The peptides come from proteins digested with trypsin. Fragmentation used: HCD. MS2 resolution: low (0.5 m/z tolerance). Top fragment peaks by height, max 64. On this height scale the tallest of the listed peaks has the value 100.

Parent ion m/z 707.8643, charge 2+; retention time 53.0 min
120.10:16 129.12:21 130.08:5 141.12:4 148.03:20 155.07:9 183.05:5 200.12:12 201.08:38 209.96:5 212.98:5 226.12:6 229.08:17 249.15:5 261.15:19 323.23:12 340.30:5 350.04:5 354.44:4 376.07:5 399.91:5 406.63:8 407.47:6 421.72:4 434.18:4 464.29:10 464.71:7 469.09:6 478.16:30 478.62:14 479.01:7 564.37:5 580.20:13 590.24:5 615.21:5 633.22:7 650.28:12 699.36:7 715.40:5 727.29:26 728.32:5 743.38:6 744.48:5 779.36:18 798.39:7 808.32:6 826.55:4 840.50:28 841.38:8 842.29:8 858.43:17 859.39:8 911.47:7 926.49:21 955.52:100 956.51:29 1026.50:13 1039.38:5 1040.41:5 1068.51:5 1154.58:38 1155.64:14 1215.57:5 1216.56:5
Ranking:
1. GAAPPKQEFLDIE: 0.99
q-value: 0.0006
Neutral mass: 1413.714 Da
Peptide ends: one end was not made by the enzyme
Stretches of unproven order: G1-A2, P4-Q7
Peak assignments: b11 = 1154.58, b2 = 129.12, b9 = 926.49, y1 = 148.03, y2 = 261.15, b8 = 779.36, F immonium = 120.10, b11+i = 1155.64, b3 = 200.12, b7 = 650.28, b3-NH3 = 183.05, y3 = 376.07, y10 = 1215.57